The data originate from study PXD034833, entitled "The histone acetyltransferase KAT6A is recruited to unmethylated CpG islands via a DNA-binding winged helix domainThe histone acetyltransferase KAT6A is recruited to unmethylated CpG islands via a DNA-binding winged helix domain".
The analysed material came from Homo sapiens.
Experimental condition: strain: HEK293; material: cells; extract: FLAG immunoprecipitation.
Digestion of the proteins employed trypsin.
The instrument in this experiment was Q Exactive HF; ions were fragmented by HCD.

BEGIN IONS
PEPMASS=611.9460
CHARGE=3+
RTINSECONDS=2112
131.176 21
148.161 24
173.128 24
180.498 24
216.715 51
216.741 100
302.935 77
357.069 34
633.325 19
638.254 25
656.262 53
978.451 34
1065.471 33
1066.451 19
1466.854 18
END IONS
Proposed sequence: HASDASSISGSSNTEEVR, low, 60%
Observed mass: 1832.816 Da
Peaks accounted for:
y5	633.325
y9	978.451
y10 +S	1065.471
b7	656.262
b7-H2O	638.254